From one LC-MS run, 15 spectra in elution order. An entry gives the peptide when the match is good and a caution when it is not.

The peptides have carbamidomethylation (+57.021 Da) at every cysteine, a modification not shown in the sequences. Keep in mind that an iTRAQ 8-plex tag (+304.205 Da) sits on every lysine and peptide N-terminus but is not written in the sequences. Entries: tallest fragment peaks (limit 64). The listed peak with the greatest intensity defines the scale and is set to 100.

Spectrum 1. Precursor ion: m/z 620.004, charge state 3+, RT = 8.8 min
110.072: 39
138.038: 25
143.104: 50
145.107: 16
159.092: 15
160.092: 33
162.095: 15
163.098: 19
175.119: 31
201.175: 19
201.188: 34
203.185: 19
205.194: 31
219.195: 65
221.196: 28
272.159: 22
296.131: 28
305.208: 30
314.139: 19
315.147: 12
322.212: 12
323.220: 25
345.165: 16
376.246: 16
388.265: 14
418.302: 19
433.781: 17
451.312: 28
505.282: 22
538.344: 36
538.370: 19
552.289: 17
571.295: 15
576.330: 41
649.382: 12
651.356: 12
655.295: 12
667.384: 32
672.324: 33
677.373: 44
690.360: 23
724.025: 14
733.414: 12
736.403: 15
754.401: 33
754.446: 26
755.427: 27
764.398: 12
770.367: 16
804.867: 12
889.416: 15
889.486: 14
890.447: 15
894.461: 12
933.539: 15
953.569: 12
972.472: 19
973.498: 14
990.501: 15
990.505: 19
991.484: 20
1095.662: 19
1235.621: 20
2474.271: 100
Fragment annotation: 451.31 y1 +K | 538.34 y2 +S | 667.38 y3 +E | 376.25 b1 +A | 505.28 b2 +E | 576.33 b3 +A | 677.37 b4 +T | 990.51 b7 +PDT | 649.38 y3-H2O | 736.40 y4-H2O | 972.47 b7-H2O | 305.21 intact tag
Rank 1: AEATPDTISESK picked at isotope +1
Chance of being right: 0.99

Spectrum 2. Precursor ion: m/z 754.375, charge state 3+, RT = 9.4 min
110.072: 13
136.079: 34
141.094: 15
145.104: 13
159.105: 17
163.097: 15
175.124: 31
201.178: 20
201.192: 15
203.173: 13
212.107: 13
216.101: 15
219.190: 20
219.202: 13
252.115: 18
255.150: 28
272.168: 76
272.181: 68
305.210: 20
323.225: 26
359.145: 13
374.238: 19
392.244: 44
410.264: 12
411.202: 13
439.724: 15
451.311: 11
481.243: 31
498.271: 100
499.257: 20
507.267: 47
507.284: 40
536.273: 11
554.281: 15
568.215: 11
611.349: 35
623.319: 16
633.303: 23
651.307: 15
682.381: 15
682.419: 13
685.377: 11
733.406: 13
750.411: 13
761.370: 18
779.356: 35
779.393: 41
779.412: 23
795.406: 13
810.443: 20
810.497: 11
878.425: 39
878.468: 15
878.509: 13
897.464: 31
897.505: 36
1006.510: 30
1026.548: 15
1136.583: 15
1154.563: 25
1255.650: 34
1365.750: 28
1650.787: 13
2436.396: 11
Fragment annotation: 272.17 y2 +PR | 498.27 y4 +PE | 611.35 y5 +I | 682.38 y6 +A | 810.44 y7 +Q | 897.46 y8 +S | 1154.56 y10 +QE | 1255.65 y11 +T | 392.24 b1 +S | 507.27 b2 +N(deam) | 779.39 b5 +GSQ | 878.47 b6 +V | 1006.51 b7 +Q | 1650.79 b13 | 255.15 y2-NH3 | 481.24 y4-NH3 | 1136.58 y10-H2O | 633.30 b4-H2O | 761.37 b5-H2O | 305.21 intact tag
Rank 1: SN(deam)GSQVQTQESQAIPEPR
Chance of being right: 0.99

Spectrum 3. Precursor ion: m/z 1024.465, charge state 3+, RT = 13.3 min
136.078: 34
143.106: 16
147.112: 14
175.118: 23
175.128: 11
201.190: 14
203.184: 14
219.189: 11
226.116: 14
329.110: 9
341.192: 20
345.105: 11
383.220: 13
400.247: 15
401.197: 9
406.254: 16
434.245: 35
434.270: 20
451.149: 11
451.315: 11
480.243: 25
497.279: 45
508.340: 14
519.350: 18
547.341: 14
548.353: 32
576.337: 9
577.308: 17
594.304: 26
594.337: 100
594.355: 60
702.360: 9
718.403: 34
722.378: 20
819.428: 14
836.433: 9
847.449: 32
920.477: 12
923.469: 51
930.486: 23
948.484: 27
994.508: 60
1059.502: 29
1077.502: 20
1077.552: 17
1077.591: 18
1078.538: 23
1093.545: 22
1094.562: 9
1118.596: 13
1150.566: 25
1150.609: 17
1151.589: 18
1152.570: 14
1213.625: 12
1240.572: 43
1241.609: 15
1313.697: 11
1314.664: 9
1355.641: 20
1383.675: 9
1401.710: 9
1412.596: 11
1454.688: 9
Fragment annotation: 175.12 y1 +R | 497.28 y4 +PPQ | 594.34 y5 +P | 836.43 y7 +NQ | 923.47 y8 +S | 994.51 y9 +A | 1150.61 y11 +GV | 547.34 b2 +EI | 718.40 b4 +GN | 847.45 b5 +E | 948.48 b6 +T | 1077.55 b7 +E | 1355.64 b9 +YN(deam) | 577.31 y5-NH3 | 1383.68 y13-NH3 | 930.49 b6-H2O | 406.25 a1 | 519.35 a2 | 345.11 int. N(deam)GN(deam)G | 451.15 int. YN(deam)GN(deam) | 136.08 immonium Y
Rank 1: EIGNETEYN(deam)GN(deam)GSSYGVASNQPPPQR
Chance of being right: 0.50
Alternatives: EIGNETEYN(deam)GNGSSYGVASNQPPPQR picked at isotope +1 (prob. 0.10); something unlisted (prob. 0.40)
Deamidation and a 13C precursor both add about 1 Da.

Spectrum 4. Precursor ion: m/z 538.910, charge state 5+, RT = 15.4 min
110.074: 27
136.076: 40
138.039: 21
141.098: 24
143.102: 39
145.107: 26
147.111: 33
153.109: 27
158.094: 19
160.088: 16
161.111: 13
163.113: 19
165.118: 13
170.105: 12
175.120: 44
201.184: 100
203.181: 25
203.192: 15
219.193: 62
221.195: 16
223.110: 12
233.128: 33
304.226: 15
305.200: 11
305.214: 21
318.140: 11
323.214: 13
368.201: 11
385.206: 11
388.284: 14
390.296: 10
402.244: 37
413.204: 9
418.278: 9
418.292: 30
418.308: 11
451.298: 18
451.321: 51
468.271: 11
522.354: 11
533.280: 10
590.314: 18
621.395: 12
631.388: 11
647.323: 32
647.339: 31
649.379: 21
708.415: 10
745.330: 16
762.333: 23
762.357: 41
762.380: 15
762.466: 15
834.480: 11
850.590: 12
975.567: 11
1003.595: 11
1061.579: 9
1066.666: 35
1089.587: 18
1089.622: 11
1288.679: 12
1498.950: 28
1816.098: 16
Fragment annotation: 175.12 y1 +R | 402.24 y3 +NL | 533.28 y4 +M | 590.31 y5 +G | 647.32 y6 +G | 762.36 y7 +N(deam) | 418.29 b1 +I | 850.59 b2 +K | 1066.67 b4 +TD | 1498.95 b5 +K | 1816.10 b8 +PYG | 158.09 y1-NH3 | 745.33 y7-NH3 | 390.30 a1 | 318.14 int. PYG | 649.38 int. KTD | 136.08 immonium Y
Rank 1: IKTDKPYGIN(deam)GGMNLR
Chance of being right: 0.98

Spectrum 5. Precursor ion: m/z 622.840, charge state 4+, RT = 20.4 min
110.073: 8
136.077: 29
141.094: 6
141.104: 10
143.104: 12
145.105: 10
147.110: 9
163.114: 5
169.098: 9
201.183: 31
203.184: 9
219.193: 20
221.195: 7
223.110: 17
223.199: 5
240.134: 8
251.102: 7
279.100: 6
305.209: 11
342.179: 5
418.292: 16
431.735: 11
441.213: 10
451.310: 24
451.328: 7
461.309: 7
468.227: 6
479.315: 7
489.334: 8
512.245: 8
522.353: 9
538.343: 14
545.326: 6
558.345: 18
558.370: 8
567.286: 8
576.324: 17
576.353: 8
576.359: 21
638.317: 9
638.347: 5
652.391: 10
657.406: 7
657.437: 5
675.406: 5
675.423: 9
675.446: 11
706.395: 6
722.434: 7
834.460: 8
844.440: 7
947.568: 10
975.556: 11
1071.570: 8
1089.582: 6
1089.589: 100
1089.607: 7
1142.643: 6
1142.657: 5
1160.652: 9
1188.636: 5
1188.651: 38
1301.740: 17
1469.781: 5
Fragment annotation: 451.31 y1 +K | 538.34 y2 +S | 652.39 y3 +N | 461.31 b1 +R | 431.74 b5 2+ | 975.56 b6 +L | 1089.59 b7 +N | 1188.65 b8 +V | 1301.74 b9 +L | 706.40 y4-NH3 | 844.44 b5-H2O | 1071.57 b7-H2O | 136.08 immonium Y | 305.21 intact tag
Rank 1: RN(deam)GQTLNVLVSYDANSK
Chance of being right: 0.90
Alternatives: RNGQ(deam)TLNVLVSYDANSK (prob. 0.05)
The fragments leave the site open.

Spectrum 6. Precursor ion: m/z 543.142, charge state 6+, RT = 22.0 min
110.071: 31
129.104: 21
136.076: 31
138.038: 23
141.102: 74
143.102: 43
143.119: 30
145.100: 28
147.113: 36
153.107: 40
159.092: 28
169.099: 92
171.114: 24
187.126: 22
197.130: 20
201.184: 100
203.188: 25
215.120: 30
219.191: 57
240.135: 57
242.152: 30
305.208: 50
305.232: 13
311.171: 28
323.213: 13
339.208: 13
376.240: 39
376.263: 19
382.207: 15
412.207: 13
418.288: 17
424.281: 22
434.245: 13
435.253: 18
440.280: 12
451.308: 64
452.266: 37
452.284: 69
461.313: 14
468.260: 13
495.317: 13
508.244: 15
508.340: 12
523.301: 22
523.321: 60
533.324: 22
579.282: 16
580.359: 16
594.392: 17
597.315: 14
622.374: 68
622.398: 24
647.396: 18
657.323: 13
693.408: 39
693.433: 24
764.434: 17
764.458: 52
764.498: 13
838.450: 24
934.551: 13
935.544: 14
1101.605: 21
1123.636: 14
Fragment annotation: 580.36 y2 +EK | 838.45 y4 +EE | 452.28 b1 +F | 523.32 b2 +A | 622.40 b3 +V | 693.43 b4 +A | 764.46 b5 +A | 934.55 b7 +VA | 424.28 a1 | 495.32 a2 | 594.39 a3
Rank 1: FAVAAVAAPAAATGGAPAAAAKEEEK picked at isotope +1
Chance of being right: 0.50
Alternatives: something unlisted (prob. 0.50)

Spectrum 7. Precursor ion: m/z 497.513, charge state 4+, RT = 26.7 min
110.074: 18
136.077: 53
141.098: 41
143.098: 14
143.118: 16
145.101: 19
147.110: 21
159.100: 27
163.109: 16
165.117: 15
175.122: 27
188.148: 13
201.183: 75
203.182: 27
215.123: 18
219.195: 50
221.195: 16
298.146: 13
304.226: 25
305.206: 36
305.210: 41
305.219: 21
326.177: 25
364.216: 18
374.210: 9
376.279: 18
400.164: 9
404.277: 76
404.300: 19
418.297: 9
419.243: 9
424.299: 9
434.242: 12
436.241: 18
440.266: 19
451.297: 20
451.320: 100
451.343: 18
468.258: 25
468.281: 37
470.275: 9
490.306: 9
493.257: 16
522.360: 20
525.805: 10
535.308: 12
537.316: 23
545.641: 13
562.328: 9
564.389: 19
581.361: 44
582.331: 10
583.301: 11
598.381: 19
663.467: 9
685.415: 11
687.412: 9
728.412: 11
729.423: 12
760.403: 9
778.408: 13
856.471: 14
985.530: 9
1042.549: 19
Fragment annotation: 451.32 y1 +K | 522.36 y2 +A | 685.42 y3 +Y | 468.28 b1 +Y | 581.36 b2 +L | 856.47 b4 +FQ | 985.53 b5 +E | 1042.55 b6 +G | 136.08 immonium Y
Rank 1: YLFQEGVCYAK picked at isotope +1
Chance of being right: 0.99

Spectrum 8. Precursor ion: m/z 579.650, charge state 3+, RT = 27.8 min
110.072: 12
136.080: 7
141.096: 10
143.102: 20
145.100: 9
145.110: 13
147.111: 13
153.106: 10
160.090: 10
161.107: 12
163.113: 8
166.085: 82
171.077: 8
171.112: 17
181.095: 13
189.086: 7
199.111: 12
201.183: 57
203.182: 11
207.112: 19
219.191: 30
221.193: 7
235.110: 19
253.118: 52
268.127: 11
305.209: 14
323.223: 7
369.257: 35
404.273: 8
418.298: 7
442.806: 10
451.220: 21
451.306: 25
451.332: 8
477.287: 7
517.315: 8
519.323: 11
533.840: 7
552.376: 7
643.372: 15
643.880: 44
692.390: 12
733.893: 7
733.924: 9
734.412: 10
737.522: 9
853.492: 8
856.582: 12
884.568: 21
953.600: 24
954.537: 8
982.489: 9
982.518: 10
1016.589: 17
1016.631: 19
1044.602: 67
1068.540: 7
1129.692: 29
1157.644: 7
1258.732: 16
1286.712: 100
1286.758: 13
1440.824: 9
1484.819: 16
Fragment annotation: 166.09 y1 +F | 253.12 y2 +S | 451.22 y4 +PT | 737.52 b1 +K | 369.26 b1 2+ | 884.57 b2 +F | 1044.60 b3 +C | 1286.76 b5 +LE | 643.88 b5 2+ | 692.39 b6 2+ +P | 1484.82 b7 +T | 235.11 y2-H2O | 733.92 b7-H2O 2+ | 734.41 b7-NH3 2+ | 856.58 a2 | 1016.63 a3 | 1258.73 a5 | 305.21 intact tag
Rank 1: KFCLEPTSF
Chance of being right: 0.99

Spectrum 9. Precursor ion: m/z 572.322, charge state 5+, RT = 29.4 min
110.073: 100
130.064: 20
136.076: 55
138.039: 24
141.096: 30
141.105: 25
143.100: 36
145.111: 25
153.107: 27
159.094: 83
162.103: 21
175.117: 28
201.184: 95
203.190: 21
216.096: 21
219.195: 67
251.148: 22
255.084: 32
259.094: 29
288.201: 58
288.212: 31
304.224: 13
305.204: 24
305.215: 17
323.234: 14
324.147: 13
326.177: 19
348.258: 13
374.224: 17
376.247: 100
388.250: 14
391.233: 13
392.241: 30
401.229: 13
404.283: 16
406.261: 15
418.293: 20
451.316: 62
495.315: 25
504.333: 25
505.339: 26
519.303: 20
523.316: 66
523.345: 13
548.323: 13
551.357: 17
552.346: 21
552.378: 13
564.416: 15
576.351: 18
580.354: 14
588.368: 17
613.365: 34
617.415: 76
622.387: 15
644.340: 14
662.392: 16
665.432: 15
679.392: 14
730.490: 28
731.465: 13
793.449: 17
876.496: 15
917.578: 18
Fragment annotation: 175.12 y1 +R | 288.20 y2 +L | 613.37 y5 +PLD | 523.35 y6 2+ +K | 662.39 y8 2+ +YD | 376.25 b1 +A | 523.32 b2 +F | 622.39 b3 +V | 793.45 b5 +GN | 876.50 b6-H2O | 348.26 a1 | 495.32 a2 | 136.08 immonium Y
Rank 1: AFVGNTIGQANGVYDKPLDLR picked at isotope +1
Chance of being right: 0.60
Alternatives: AFVGNTIGQAN(deam)GVYDKPLDLR (prob. 0.15); something unlisted (prob. 0.25)
Deamidation and a 13C precursor both add about 1 Da.

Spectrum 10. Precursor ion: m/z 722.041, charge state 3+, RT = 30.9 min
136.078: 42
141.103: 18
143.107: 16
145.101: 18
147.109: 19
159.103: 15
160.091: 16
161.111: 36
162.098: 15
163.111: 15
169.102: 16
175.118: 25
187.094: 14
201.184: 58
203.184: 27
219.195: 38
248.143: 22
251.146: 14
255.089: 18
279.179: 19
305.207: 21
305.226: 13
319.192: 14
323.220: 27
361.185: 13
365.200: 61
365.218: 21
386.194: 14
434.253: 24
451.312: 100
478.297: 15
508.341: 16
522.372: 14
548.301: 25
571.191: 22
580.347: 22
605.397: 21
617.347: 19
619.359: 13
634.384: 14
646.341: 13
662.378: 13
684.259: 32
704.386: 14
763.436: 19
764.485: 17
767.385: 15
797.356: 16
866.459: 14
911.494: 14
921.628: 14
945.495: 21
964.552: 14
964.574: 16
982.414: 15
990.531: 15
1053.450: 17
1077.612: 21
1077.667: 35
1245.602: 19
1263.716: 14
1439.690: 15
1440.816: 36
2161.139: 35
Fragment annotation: 175.12 y1 +R | 434.25 b1 +E | 548.30 b3 +GG | 704.39 b4 +R | 478.30 b6-H2O 2+
Rank 1: EGGRRITVSPRPCCGR picked at isotope +2
Chance of being right: 0.15
Alternatives: ENLELSVQ(deam)QGVWATQR picked at isotope +1 (prob. 0.10); something unlisted (prob. 0.75)

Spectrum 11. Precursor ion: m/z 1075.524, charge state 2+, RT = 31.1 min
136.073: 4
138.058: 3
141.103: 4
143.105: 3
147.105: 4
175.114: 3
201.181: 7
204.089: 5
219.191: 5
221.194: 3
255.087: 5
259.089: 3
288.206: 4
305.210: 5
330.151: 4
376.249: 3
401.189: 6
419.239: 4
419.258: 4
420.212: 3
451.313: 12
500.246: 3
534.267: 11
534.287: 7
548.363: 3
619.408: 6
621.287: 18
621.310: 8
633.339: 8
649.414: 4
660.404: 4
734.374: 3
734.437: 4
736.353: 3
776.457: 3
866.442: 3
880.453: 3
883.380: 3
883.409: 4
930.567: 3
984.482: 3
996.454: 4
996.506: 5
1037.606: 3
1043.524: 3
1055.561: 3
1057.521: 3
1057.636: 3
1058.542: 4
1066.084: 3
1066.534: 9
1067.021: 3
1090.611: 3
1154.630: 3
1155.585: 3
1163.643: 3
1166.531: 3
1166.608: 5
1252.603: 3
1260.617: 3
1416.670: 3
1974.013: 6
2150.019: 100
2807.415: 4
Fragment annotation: 175.11 y1 +R | 621.29 y7 | 883.38 y9 +FD | 996.45 y10 +I | 1416.67 y14 | 419.26 b1 +N | 534.29 b2 +D | 633.34 b3 +V | 984.48 b6 +TSY | 1066.53 prec-H2O 2+ | 1067.02 prec-NH3 2+ | 136.07 immonium Y | 305.21 intact tag
Rank 1: NDVTSYAVIFDAGSSGSR
Chance of being right: 0.90

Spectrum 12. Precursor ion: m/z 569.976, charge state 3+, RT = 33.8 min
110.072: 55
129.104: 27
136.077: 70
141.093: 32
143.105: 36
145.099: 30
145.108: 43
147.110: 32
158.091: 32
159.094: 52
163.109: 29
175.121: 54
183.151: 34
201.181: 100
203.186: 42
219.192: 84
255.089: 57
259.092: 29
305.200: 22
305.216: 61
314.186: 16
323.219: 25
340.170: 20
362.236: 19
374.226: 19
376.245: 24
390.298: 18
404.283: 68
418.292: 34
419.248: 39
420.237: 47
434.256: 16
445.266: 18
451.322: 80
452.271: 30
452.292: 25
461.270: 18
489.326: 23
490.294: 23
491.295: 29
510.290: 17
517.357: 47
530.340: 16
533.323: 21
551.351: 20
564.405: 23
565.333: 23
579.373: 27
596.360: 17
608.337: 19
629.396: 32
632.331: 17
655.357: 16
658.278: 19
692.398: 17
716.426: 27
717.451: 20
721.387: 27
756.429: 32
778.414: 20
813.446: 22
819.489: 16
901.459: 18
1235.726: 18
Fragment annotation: 175.12 y1 +R | 530.34 y4 +ELL | 629.40 y5 +V | 716.43 y6 +S | 491.30 b1 +W | 721.39 b3 +TE | 778.41 b4 +G | 158.09 y1-NH3 | 813.45 y7-NH3 | 159.09 immonium W | 305.22 intact tag
Rank 1: WTEGVNSVELLR picked at isotope +1
Chance of being right: 0.95

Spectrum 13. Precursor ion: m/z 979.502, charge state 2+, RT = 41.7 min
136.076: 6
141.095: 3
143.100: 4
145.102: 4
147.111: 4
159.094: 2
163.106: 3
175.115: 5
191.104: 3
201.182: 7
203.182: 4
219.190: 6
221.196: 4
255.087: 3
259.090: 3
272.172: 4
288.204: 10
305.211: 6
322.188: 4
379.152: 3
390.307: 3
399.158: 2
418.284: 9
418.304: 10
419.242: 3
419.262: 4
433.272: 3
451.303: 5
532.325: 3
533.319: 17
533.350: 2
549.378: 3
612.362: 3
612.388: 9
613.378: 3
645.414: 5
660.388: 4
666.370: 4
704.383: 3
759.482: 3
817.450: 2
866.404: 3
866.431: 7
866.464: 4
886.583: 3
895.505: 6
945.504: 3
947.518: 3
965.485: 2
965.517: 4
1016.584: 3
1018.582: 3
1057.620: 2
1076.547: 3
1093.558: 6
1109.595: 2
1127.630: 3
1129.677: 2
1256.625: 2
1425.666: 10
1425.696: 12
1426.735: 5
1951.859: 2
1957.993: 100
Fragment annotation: 272.17 y2 +PR | 612.39 y5 +NIL | 945.50 y8 +FAD | 1425.70 y12 | 418.30 b1 +I | 533.32 b2 +N(deam) | 866.46 b5-H2O | 390.31 a1 | 136.08 immonium Y | 305.21 intact tag
Rank 1: IN(deam)SYTEFADNILPR
Chance of being right: 0.60
Alternatives: something unlisted (prob. 0.40)

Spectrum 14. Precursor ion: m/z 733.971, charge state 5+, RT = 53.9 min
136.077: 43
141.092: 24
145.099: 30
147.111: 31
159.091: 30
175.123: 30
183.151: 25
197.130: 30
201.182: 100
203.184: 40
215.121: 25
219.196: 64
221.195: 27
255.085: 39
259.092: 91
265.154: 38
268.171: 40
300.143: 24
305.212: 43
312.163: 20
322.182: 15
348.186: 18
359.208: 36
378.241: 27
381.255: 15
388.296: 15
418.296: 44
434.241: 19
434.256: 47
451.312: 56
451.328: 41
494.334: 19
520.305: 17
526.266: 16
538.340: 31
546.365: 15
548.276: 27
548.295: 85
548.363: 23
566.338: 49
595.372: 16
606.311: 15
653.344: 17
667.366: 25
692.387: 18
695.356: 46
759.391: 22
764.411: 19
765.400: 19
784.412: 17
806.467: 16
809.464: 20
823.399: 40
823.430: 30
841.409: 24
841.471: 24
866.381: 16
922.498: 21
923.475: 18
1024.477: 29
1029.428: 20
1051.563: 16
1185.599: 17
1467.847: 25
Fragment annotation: 451.31 y1 +K | 566.34 y2 +D | 784.41 y4 +SM | 434.26 b1 +E | 548.30 b2 +N | 695.36 b3 +F | 823.43 b4 +Q | 922.50 b5 +V | 1051.56 b6-H2O | 520.31 a2 | 667.37 a3 | 305.21 intact tag
Rank 1: ENFQVFDFELSKEDMELIGSMDK picked at isotope +2
Chance of being right: 0.85
Alternatives: something unlisted (prob. 0.15)

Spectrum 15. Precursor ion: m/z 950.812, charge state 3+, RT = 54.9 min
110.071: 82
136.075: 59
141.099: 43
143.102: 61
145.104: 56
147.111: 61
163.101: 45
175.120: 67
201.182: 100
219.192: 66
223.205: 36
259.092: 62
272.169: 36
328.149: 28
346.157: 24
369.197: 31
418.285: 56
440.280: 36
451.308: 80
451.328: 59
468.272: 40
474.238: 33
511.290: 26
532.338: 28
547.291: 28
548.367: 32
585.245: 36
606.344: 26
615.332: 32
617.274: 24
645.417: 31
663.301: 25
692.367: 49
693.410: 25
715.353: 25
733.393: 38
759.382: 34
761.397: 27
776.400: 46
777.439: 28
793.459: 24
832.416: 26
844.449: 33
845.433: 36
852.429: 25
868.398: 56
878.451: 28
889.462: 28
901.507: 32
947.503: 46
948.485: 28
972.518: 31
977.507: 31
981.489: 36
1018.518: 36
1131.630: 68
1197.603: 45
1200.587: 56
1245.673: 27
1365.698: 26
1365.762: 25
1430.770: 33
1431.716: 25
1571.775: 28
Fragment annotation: 175.12 y1 +R | 776.40 y6 | 1018.52 y8 +EL | 1131.63 y9 +L | 1365.70 y11 +SF | 468.27 b1 +Y | 844.45 b4 +FTQ | 972.52 b5 +Q | 1571.78 b10 | 759.38 y6-NH3 | 440.28 a1 | 110.07 immonium H | 136.08 immonium Y
Rank 1: YFTQQLDHFSFLELPTFQQR picked at isotope +1
Chance of being right: 0.80
Alternatives: something unlisted (prob. 0.20)

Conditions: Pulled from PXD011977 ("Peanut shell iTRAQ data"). organism=Arachis hypogaea. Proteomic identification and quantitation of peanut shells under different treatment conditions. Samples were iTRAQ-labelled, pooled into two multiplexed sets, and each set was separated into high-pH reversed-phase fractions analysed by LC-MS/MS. Conditions of this sample: run type: fraction series; material: shell; extract: high-pH reversed-phase peptide fraction; itraq channels: mixed treatment conditions. Proteolytic enzyme: trypsin. The spectra were recorded on TripleTOF 5600.